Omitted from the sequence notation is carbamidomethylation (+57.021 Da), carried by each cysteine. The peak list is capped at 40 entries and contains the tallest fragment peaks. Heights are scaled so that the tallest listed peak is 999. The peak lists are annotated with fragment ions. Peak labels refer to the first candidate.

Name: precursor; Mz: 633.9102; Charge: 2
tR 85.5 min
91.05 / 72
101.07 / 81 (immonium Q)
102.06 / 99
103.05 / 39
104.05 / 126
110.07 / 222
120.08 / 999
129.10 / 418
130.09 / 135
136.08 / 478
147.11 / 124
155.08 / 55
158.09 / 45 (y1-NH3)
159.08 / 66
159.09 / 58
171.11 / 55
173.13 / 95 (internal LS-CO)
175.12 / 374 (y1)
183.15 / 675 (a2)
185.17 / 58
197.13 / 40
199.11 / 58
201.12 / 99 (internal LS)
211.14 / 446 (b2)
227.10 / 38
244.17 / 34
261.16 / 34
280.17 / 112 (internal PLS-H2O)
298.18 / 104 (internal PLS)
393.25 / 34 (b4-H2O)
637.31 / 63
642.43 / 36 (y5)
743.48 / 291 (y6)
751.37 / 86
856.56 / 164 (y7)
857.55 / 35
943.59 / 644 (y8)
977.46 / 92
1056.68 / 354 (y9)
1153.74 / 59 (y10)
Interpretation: LPLSITQLLLR
Assignment confidence: 0.99
Could also be: none
PTMs: none
Molecular formula: C59H107N15O15
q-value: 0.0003
Measured neutral mass: 1265.806 Da
Order taken from the database: Q7-L10

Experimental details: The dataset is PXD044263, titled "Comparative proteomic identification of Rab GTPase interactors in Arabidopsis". The sample comes from Arabidopsis thaliana. Conditions of this sample: strain: Col-0; material: roots; treatment: naphthyl acetic acid; dose: 5 µM; time: 3 days after treatment (17 days growth); medium: 0.3x Murashige and Skoog, 1% sucrose, liquid; extract: anti-GFP co-immunoprecipitation of crosslinked microsomes. Peptides were generated by digestion with trypsin. The instrument was Q Exactive.